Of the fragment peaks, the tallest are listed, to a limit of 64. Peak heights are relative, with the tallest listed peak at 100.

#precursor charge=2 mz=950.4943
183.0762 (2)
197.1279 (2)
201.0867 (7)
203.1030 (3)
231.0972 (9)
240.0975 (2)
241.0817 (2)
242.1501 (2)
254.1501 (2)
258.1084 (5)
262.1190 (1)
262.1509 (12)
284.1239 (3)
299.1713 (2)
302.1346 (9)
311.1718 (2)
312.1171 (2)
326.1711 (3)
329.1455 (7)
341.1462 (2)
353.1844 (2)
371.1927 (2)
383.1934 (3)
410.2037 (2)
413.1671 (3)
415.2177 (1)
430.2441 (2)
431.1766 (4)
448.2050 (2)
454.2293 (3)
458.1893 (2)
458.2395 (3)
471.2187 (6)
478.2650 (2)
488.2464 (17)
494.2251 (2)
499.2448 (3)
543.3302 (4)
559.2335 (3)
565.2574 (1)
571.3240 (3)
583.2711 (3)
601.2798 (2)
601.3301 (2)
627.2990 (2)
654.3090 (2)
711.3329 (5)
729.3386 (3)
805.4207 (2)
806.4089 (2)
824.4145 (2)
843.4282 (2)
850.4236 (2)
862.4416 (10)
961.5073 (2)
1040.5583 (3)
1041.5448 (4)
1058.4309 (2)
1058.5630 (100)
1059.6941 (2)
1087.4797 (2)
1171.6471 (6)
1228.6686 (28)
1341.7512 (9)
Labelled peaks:
262.1509	y2 +SR
488.2464	y4 +PE
601.3301	y5 +L
805.4207	y7 +GF
862.4416	y8 +G
961.5073	y9 +V
1058.5630	y10 +P
1171.6471	y11 +I
1228.6686	y12 +G
1341.7512	y13 +L
231.0972	b2 +TE
302.1346	b3 +A
431.1766	b4 +E
559.2335	b5 +Q
729.3386	b7 +LG
471.2187	y4-NH3
1040.5583	y10-H2O
1041.5448	y10-NH3
284.1239	b3-H2O
413.1671	b4-H2O
654.3090	b6-H2O
711.3329	b7-H2O
824.4145	b8-H2O
203.1030	a2
183.0762	internal-EA-H2O
197.1279	internal-PV
201.0867	internal-EA
240.0975	internal-EQ-H2O
242.1501	internal-QL
254.1501	internal-PVG
258.1084	internal-EQ
262.1190	internal-GGF
299.1713	internal-QLG
311.1718	internal-PVGG
329.1455	internal-AEQ
353.1844	internal-EQL-H2O
371.1927	internal-EQL
458.1893	internal-EAEQ
458.2395	internal-PVGGF
571.3240	internal-PVGGFL
ID: TEAEQLGIPVGGFLPESR
Match probability: 0.99
Other possibilities: none
Mods: none
Precursor mass error: +0.1 ppm
Share of listed intensity explained: 85%
Backbone bonds with an ion: 13 of 17
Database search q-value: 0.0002
Organism: Chlorobaculum tepidum
Precursor neutral mass: 1898.974 Da
Order not shown by the fragments: T1-E2, G12-F13, P15-E16, S17-R18

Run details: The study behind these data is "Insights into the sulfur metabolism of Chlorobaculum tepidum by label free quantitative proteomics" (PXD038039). Biological source: Chlorobaculum tepidum TLS. The sample: material: extracellular sulfur globules; time: 40 hours post incubation. Digestion protease: trypsin. Fragmentation | HCD.